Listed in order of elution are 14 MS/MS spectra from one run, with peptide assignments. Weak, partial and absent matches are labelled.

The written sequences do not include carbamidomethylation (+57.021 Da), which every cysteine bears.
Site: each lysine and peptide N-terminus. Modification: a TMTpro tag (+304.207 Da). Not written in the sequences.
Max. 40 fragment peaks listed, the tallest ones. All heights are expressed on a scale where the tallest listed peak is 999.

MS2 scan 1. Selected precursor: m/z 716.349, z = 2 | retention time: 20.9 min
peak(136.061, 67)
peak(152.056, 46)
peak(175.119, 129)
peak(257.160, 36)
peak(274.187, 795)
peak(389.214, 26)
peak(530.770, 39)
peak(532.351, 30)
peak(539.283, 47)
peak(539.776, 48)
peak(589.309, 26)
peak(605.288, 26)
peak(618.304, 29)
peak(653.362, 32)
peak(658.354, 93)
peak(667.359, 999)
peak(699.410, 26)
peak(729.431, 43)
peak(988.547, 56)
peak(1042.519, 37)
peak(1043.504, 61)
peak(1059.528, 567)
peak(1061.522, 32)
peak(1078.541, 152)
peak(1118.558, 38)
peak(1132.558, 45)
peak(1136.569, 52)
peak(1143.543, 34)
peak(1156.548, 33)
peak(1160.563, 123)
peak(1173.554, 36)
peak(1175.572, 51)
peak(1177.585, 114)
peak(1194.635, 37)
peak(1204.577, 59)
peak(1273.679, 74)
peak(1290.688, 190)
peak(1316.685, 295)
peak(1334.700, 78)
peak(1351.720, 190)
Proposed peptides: {"ARQS[+79.9663]SEDVR": 0.98}
Intensity explained: 43% | From protein: Ephrin type-A receptor 2 (Epha2, Q03145)
Annotated peaks: [(175.119, "y1 +R"), (274.187, "y2 +V"), (389.214, "y3 +D"), (605.288, "y5 +SE"), (532.351, "b2 +AR"), (257.160, "y2-NH3"), (729.431, "b4-H3PO4"), (530.770, "b7-H3PO4 2+"), (667.359, "prec-H3PO4 2+")]

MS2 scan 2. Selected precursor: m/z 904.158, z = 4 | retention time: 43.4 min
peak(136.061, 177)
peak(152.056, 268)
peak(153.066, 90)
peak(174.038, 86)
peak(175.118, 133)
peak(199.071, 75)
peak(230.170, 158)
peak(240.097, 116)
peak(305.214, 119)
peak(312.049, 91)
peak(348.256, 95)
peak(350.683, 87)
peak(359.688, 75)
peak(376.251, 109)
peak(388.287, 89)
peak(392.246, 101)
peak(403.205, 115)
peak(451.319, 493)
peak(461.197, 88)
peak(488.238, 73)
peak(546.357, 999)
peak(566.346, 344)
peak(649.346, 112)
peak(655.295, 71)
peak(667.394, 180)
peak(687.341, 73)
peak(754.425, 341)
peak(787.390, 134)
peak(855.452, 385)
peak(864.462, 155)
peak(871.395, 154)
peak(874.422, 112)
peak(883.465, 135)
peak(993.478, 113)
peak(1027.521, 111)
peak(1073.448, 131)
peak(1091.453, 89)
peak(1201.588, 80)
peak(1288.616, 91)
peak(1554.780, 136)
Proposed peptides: {"SSS[+79.9663]TSSSTVTSSAGSEQQNQSSSGSESTDK": 0.25, "SS[+79.9663]STSSSTVTSSAGSEQQNQSSSGSESTDK": 0.25, "SSSTS[+79.9663]SSTVTSSAGSEQQNQSSSGSESTDK": 0.15, "SSSTSS[+79.9663]STVTSSAGSEQQNQSSSGSESTDK": 0.10, "anything else": 0.25}
Annotated peaks, taking the likeliest candidate: [(451.319, "y1 +K"), (566.346, "y2 +D"), (667.394, "y3 +T"), (754.425, "y4 +S"), (883.465, "y5 +E"), (1027.521, "y7 +GS"), (1201.588, "y9 +SS"), (1288.616, "y10 +S"), (392.246, "b1 +S"), (649.346, "b4-H3PO4"), (1091.453, "b8-H2O"), (305.214, "whole tag")]

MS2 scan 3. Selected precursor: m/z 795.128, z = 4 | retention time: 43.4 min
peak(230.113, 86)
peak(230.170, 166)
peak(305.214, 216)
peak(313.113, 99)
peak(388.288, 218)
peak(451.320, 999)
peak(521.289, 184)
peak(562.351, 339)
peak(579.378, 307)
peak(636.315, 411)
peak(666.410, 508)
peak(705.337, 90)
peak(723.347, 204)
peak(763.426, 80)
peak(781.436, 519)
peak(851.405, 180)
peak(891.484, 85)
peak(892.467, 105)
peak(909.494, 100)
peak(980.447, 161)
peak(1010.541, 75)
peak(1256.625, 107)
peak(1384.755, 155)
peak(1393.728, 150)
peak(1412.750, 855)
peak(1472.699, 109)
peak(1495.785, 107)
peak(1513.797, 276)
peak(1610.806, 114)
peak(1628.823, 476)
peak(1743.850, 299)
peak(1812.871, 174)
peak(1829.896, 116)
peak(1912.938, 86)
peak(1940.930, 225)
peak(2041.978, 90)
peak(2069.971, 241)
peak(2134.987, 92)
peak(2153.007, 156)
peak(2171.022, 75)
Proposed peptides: {"TDDSQEKTDDS[+79.9663]QETQDSQK": 0.98}
Intensity explained: 85% | From protein: DNA replication licensing factor MCM3 (Mcm3, P25206)
Annotated peaks: [(451.320, "y1 +K"), (579.378, "y2 +Q"), (666.410, "y3 +S"), (781.436, "y4 +D"), (909.494, "y5 +Q"), (1010.541, "y6 +T"), (521.289, "b2 +TD"), (636.315, "b3 +D"), (723.347, "b4 +S"), (851.405, "b5 +Q"), (980.447, "b6 +E"), (1412.750, "b7 +K"), (1513.797, "b8 +T"), (1628.823, "b9 +D"), (1743.850, "b10 +D"), (562.351, "y2-NH3"), (763.426, "y4-H2O"), (891.484, "y5-H2O"), (892.467, "y5-NH3"), (705.337, "b4-H2O"), (1495.785, "b8-H2O"), (1610.806, "b9-H2O"), (1812.871, "b11-H3PO4"), (1940.930, "b12-H3PO4"), (2069.971, "b13-H3PO4"), (2171.022, "b14-H3PO4"), (1384.755, "a7"), (230.113, "internal-TQ"), (305.214, "whole tag")]

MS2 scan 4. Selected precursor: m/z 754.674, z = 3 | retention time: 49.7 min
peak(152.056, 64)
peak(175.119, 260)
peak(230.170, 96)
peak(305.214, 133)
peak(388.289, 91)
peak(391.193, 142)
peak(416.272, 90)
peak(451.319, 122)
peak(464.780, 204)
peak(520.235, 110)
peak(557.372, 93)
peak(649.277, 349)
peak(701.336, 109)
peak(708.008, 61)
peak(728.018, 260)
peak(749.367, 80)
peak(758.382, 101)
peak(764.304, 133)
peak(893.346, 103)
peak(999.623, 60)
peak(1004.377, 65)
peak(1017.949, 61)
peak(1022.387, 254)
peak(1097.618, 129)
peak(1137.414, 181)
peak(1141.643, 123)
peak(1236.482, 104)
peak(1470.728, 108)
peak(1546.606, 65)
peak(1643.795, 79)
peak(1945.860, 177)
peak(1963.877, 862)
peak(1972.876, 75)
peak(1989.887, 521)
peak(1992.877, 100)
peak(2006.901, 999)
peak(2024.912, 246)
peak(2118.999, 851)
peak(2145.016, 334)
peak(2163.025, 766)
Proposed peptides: {"LRPSTS[+79.9663]VDEEDEESER": 0.60, "LRPS[+79.9663]TSVDEEDEESER": 0.25, "LRPST[+79.9663]SVDEEDEESER": 0.15}
From protein: Histone-lysine N-methyltransferase SETD1B (Setd1b, Q8CFT2)
Annotated peaks, taking the likeliest candidate: [(175.119, "y1 +R"), (391.193, "y3 +SE"), (520.235, "y4 +E"), (649.277, "y5 +E"), (764.304, "y6 +D"), (893.346, "y7 +E"), (1022.387, "y8 +E"), (1137.414, "y9 +D"), (1236.482, "y10 +V"), (1004.377, "y8-H2O"), (557.372, "b2-NH3"), (464.780, "b6-H3PO4 2+"), (758.382, "b11-H3PO4 2+"), (305.214, "whole tag")]

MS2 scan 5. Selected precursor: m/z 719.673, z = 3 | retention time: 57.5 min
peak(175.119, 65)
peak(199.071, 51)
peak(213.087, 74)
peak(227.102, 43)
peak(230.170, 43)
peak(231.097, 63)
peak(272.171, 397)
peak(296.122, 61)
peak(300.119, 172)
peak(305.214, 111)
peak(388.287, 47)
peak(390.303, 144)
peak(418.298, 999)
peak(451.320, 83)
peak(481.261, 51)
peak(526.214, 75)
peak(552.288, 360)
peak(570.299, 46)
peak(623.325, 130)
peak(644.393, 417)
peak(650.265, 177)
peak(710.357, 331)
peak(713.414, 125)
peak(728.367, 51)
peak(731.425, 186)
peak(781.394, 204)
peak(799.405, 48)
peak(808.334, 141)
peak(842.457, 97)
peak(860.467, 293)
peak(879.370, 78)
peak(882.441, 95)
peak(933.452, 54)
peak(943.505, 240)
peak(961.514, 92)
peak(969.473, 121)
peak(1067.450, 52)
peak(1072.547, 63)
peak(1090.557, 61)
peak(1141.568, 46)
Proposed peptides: {"IPESETESTASAPNS[+79.9663]PR": 0.99}
Intensity explained: 86%
Annotated peaks: [(175.119, "y1 +R"), (272.171, "y2 +P"), (650.265, "y5 +PNS[+79.9663]"), (808.334, "y7 +SA"), (879.370, "y8 +A"), (1067.450, "y10 +ST"), (418.298, "b1 +I"), (644.393, "b3 +PE"), (731.425, "b4 +S"), (860.467, "b5 +E"), (961.514, "b6 +T"), (1090.557, "b7 +E"), (552.288, "y5-H3PO4"), (623.325, "y6-H3PO4"), (710.357, "y7-H3PO4"), (781.394, "y8-H3PO4"), (882.441, "y9-H3PO4"), (969.473, "y10-H3PO4"), (713.414, "b4-H2O"), (842.457, "b5-H2O"), (943.505, "b6-H2O"), (1072.547, "b7-H2O"), (390.303, "a1"), (213.087, "internal-ET-H2O"), (227.102, "internal-PE"), (231.097, "internal-ET"), (305.214, "whole tag")]

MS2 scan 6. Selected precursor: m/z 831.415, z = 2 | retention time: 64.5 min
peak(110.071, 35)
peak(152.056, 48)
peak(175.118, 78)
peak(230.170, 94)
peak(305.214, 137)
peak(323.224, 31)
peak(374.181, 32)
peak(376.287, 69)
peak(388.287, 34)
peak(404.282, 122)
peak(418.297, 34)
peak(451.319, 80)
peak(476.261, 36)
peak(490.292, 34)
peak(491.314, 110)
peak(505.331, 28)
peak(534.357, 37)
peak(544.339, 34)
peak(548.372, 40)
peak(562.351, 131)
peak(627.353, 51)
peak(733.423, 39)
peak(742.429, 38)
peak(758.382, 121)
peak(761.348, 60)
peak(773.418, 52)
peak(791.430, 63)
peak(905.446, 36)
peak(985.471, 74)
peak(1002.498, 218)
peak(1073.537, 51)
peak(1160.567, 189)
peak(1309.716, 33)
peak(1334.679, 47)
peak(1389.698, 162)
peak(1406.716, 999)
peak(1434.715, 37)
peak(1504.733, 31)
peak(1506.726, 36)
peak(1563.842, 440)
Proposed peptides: {"VSAPPSAAS[+79.9663]TFSR": 0.30, "VSAPPS[+79.9663]AASTFSR": 0.25, "VSAPPSAASTFS[+79.9663]R": 0.20, "VSAPPSAAST[+79.9663]FSR": 0.10}
From protein: Synaptopodin (Synpo, Q8CC35)
Annotated peaks, taking the likeliest candidate: [(175.118, "y1 +R"), (404.282, "b1 +V"), (491.314, "b2 +S"), (562.351, "b3 +A"), (905.446, "y9-H3PO4"), (1002.498, "y10-H3PO4"), (1073.537, "y11-H3PO4"), (1160.567, "y12-H3PO4"), (544.339, "b3-H2O"), (376.287, "a1"), (534.357, "a3"), (305.214, "whole tag")]

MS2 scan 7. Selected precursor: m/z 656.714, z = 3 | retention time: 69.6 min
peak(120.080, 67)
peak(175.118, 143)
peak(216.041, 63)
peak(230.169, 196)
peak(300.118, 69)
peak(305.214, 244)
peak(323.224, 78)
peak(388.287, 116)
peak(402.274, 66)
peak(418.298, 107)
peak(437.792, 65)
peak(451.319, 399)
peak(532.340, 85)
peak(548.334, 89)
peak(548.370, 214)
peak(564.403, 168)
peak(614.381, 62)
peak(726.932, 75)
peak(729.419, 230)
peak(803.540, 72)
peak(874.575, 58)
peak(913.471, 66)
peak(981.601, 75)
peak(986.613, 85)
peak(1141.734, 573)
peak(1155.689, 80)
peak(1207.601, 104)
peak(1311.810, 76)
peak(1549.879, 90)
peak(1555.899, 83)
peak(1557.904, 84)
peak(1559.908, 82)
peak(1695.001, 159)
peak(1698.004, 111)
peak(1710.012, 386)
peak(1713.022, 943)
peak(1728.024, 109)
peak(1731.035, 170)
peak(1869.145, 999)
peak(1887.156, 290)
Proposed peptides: {"LNQS[+79.9663]PGLAPVKR": 0.99}
Intensity explained: 24% | From protein: Activity-dependent neuroprotector homeobox protein (Adnp, Q9Z103)
Annotated peaks: [(175.118, "y1 +R"), (803.540, "y4 +PVK"), (402.274, "y4 2+"), (874.575, "y5 +A"), (437.792, "y5 2+"), (1141.734, "y8 +PGL"), (418.298, "b1 +L"), (532.340, "b2 +N"), (726.932, "y11-H3PO4 2+"), (729.419, "b4-H3PO4"), (305.214, "whole tag")]

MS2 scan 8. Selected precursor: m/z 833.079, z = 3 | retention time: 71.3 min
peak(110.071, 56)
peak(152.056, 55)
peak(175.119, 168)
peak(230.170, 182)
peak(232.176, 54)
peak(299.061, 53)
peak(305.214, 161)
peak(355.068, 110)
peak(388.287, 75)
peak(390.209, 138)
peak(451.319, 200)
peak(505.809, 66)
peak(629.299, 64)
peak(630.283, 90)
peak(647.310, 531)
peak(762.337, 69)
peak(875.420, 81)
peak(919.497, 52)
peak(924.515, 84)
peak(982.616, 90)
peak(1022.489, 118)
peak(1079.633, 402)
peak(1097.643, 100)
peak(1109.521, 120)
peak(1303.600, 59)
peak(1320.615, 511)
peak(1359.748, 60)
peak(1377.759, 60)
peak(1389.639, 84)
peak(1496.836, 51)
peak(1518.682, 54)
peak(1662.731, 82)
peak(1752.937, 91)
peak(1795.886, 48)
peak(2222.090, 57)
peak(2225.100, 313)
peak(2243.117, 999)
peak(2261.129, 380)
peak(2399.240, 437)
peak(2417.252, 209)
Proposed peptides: {"KGSES[+79.9663]PNSFLDQESQR": 0.99}
Intensity explained: 45% | From protein: Connector enhancer of kinase suppressor of ras 3 (Cnksr3, Q8BMA3)
Annotated peaks: [(175.119, "y1 +R"), (390.209, "y3 +SQ"), (647.310, "y5 +QE"), (762.337, "y6 +D"), (875.420, "y7 +L"), (1022.489, "y8 +F"), (1109.521, "y9 +S"), (1320.615, "y11 +PN"), (505.809, "b4 2+"), (629.299, "y5-H2O"), (630.283, "y5-NH3"), (1303.600, "y11-NH3"), (1389.639, "y12-H3PO4"), (1518.682, "y13-H3PO4"), (1662.731, "y15-H3PO4"), (1079.633, "b5-H3PO4"), (1377.759, "b8-H3PO4"), (1752.937, "b11-H3PO4"), (305.214, "whole tag")]

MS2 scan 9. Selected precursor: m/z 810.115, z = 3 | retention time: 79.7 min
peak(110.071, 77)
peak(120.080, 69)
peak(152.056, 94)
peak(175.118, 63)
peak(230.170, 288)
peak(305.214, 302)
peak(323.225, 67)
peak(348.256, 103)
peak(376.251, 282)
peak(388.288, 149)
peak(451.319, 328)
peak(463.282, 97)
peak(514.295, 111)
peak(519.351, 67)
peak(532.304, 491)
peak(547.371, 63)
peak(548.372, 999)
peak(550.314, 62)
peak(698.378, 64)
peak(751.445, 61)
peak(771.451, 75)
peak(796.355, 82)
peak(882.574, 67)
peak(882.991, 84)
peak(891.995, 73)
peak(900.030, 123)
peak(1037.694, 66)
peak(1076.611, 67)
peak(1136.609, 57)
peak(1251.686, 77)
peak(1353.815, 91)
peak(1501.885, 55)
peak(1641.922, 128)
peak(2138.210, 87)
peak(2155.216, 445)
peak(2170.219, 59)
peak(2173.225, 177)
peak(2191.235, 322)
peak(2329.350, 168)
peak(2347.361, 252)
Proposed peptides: {"ASS[+79.9663]PSLFSTEGKPK": 0.95}
Intensity explained: 50% | From protein: SH3 domain-containing kinase-binding protein 1 (Sh3kbp1, Q8R550)
Annotated peaks: [(451.319, "y1 +K"), (548.372, "y2 +P"), (1037.694, "y4 +GK"), (519.351, "y4 2+"), (1501.885, "y8"), (751.445, "y8 2+"), (900.030, "y11 2+ +PSL"), (376.251, "b1 +A"), (463.282, "b2 +S"), (532.304, "b3-H3PO4"), (796.355, "b5-H2O"), (891.995, "b12-H3PO4 2+"), (348.256, "a1"), (120.080, "imm(F)"), (305.214, "whole tag")]

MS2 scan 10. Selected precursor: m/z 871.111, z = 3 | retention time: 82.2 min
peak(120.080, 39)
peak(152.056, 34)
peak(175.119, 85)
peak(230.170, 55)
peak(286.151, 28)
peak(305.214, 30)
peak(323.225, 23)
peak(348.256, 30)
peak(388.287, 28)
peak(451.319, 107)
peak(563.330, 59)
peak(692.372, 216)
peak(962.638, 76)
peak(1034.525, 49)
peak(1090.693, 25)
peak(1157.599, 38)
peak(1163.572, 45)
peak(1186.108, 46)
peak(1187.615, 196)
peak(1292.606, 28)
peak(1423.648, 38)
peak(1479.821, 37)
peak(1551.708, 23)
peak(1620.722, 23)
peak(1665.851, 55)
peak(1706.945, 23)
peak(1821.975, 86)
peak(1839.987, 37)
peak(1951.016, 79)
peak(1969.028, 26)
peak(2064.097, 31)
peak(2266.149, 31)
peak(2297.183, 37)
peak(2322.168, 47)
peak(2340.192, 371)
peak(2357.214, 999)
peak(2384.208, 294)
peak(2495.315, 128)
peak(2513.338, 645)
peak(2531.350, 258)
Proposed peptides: {"RKS[+79.9663]QMEEVQDELFQR": 0.99}
Intensity explained: 23% | From protein: Epidermal growth factor receptor kinase substrate 8 (Eps8, Q08509)
Annotated peaks: [(175.119, "y1 +R"), (563.330, "y4 +LFQ"), (692.372, "y5 +E"), (1034.525, "y8 +VQD"), (1163.572, "y9 +E"), (1292.606, "y10 +E"), (1423.648, "y11 +M"), (1551.708, "y12 +Q"), (286.151, "y2-NH3"), (1620.722, "y13-H3PO4"), (962.638, "b3-H3PO4"), (1090.693, "b4-H3PO4"), (1479.821, "b7-H3PO4"), (1706.945, "b9-H3PO4"), (1821.975, "b10-H3PO4"), (1951.016, "b11-H3PO4"), (2064.097, "b12-H3PO4"), (120.080, "imm(F)"), (305.214, "whole tag")]

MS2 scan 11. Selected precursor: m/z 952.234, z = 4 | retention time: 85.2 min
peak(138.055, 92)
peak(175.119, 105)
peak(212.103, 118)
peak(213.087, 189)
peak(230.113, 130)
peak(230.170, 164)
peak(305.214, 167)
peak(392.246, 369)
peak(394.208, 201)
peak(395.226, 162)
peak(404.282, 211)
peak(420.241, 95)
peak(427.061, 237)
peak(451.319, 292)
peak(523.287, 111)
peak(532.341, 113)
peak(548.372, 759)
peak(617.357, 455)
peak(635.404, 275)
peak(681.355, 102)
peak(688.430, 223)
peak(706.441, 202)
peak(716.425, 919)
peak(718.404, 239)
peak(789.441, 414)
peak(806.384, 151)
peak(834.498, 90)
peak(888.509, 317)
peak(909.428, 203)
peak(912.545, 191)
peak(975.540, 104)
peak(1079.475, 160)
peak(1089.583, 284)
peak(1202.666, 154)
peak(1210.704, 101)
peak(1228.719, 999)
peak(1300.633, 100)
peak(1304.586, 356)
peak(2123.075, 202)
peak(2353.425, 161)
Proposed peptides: {"SPQVPVGDDSLQNTTSSS[+79.9663]PPAQPPSLQASPK": 0.35, "SPQVPVGDDS[+79.9663]LQNTTSSSPPAQPPSLQASPK": 0.25, "SPQVPVGDDSLQNTTSS[+79.9663]SPPAQPPSLQASPK": 0.10, "SPQVPVGDDSLQNTTS[+79.9663]SSPPAQPPSLQASPK": 0.10, "anything else": 0.20}
Annotated peaks, taking the likeliest candidate: [(451.319, "y1 +K"), (548.372, "y2 +P"), (635.404, "y3 +S"), (706.441, "y4 +A"), (834.498, "y5 +Q"), (1228.719, "y9"), (392.246, "b1 +S"), (617.357, "b3 +PQ"), (716.425, "b4 +V"), (912.545, "b6 +PV"), (688.430, "y4-H2O"), (1210.704, "y9-H2O"), (394.208, "internal-PPAQ"), (395.226, "internal-PPSL"), (523.287, "internal-PPSLQ"), (305.214, "whole tag")]

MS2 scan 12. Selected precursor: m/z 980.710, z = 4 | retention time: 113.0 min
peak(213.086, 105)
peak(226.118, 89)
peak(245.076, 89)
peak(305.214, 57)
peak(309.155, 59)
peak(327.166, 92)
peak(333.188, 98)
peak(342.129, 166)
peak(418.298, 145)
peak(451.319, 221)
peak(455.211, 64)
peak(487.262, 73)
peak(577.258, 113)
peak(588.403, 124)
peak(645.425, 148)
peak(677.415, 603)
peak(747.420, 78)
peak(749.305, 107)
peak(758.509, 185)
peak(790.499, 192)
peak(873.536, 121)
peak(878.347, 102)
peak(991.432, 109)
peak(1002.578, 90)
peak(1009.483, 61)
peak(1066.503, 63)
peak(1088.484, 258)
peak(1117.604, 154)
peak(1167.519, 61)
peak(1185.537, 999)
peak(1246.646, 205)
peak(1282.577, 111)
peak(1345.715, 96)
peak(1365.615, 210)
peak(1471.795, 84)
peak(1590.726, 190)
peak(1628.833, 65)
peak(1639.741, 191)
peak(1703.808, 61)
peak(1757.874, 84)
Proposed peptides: {"LGLGIDEDEVT[+79.9663]AEEPSAAVPDEIPPLEGDEDASR": 0.90, "LGLGIDEDEVTAEEPS[+79.9663]AAVPDEIPPLEGDEDASR": 0.05}
Intensity explained: 66% | From protein: Heat shock protein HSP 90-beta (Hsp90ab1, P11499)
Annotated peaks, taking the likeliest candidate: [(333.188, "y3 +ASR"), (577.258, "y5 +ED"), (749.305, "y7 +GD"), (878.347, "y8 +E"), (991.432, "y9 +L"), (1088.484, "y10 +P"), (1185.537, "y11 +P"), (1639.741, "y15"), (418.298, "b1 +L"), (588.403, "b3 +GL"), (645.425, "b4 +G"), (758.509, "b5 +I"), (873.536, "b6 +D"), (1002.578, "b7 +E"), (1117.604, "b8 +D"), (1246.646, "b9 +E"), (1345.715, "b10 +V"), (1167.519, "y11-H2O"), (1628.833, "b13-H3PO4"), (1757.874, "b14-H3PO4"), (213.086, "internal-PD"), (245.076, "internal-DE"), (327.166, "internal-PSAA"), (342.129, "internal-PDE"), (455.211, "internal-PDEI"), (305.214, "whole tag")]

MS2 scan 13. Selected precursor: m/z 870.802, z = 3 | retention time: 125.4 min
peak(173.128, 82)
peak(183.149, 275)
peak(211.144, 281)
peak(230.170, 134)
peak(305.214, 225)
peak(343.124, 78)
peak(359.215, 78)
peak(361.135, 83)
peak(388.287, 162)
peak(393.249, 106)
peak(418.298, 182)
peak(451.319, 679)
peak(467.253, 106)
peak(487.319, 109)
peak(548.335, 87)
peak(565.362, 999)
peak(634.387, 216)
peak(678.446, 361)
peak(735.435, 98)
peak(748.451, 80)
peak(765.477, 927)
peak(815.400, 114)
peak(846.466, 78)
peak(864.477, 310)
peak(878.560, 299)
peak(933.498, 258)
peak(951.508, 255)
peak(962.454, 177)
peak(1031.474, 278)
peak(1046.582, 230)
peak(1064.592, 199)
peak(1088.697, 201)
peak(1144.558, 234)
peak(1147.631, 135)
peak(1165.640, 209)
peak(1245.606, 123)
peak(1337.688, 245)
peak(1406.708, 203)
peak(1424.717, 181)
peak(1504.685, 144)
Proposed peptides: {"LS[+79.9663]FTESLTGDSPLLSLNK": 0.98}
Intensity explained: 82% | From protein: Nuclear factor NF-kappa-B p105 subunit (Nfkb1, P25799)
Annotated peaks: [(451.319, "y1 +K"), (565.362, "y2 +N"), (678.446, "y3 +L"), (765.477, "y4 +S"), (878.560, "y5 +L"), (1088.697, "y7 +PL"), (418.298, "b1 +L"), (962.454, "b5"), (548.335, "y2-NH3"), (748.451, "y4-NH3"), (487.319, "b2-H3PO4"), (634.387, "b3-H3PO4"), (735.435, "b4-H3PO4"), (815.400, "b4-H2O"), (864.477, "b5-H3PO4"), (951.508, "b6-H3PO4"), (1031.474, "b6-H2O"), (1064.592, "b7-H3PO4"), (1144.558, "b7-H2O"), (1165.640, "b8-H3PO4"), (1245.606, "b8-H2O"), (1337.688, "b10-H3PO4"), (1424.717, "b11-H3PO4"), (1504.685, "b11-H2O"), (183.149, "internal-PL-CO"), (211.144, "internal-PL"), (361.135, "internal-TGDS"), (305.214, "whole tag")]

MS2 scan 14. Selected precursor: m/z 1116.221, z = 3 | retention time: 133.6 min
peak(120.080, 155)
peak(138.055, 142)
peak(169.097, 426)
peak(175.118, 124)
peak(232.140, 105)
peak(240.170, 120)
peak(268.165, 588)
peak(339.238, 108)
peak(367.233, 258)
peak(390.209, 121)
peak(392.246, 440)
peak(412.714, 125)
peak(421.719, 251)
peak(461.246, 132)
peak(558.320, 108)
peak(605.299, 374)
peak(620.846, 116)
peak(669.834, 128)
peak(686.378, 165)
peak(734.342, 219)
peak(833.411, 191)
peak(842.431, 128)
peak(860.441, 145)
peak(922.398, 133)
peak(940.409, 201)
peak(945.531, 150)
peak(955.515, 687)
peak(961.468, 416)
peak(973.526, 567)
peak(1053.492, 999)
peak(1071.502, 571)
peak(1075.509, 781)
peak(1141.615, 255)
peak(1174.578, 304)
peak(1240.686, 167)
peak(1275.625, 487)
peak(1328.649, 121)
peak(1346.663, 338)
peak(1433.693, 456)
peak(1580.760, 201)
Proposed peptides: {"SPS[+79.9663]QSSLPAVVVETFSATVNGAVEGSAGTGR": 0.65, "SPSQS[+79.9663]SLPAVVVETFSATVNGAVEGSAGTGR": 0.30}
From protein: Bridging integrator 1 (Bin1, A0A3Q4EBK4)
Annotated peaks, taking the likeliest candidate: [(175.118, "y1 +R"), (232.140, "y2 +G"), (390.209, "y4 +GT"), (461.246, "y5 +A"), (605.299, "y7 +GS"), (734.342, "y8 +E"), (833.411, "y9 +V"), (961.468, "y11 +GA"), (1075.509, "y12 +N"), (1174.578, "y13 +V"), (1275.625, "y14 +T"), (1346.663, "y15 +A"), (1433.693, "y16 +S"), (1580.760, "y17 +F"), (392.246, "b1 +S"), (1071.502, "b7"), (1328.649, "y15-H2O"), (558.320, "b3-H3PO4"), (686.378, "b4-H3PO4"), (860.441, "b6-H3PO4"), (940.409, "b6-H2O"), (973.526, "b7-H3PO4"), (1053.492, "b7-H2O"), (1141.615, "b9-H3PO4"), (1240.686, "b10-H3PO4"), (169.097, "internal-PA"), (268.165, "internal-PAV"), (367.233, "internal-PAVV"), (120.080, "imm(F)")]

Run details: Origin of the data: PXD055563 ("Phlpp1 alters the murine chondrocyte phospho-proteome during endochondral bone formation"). Source organism: Mus musculus. Experimental condition: material: chondrocytes; extract: phosphopeptide enriched (Fe-NTA); fraction: 08. For digestion, trypsin was used. Instrument | Orbitrap Fusion Lumos.